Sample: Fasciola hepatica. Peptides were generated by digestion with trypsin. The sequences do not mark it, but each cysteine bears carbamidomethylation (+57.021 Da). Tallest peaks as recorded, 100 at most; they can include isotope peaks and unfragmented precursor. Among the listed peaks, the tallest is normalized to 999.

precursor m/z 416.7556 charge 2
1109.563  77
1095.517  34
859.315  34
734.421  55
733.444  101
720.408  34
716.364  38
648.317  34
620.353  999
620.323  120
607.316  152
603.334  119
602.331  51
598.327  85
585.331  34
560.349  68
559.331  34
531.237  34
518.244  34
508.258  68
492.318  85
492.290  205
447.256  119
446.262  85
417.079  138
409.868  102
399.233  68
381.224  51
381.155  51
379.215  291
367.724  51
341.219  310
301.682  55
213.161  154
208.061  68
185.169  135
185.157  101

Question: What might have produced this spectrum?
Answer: VIQIGFR, 98%

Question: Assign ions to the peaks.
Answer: a(2)+ = 185.169, b(2)+ = 213.161, b(3)+ = 341.219, y(3)+ = 379.215, y(4)+ = 492.290, y(5)-NH3+ = 603.334, y(5)+ = 620.353, y(6)+ = 733.444

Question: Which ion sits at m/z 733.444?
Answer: At m/z 733.444 the ion is y(6)+, which denotes the last 6 residues (IQIGFR), charge 1+.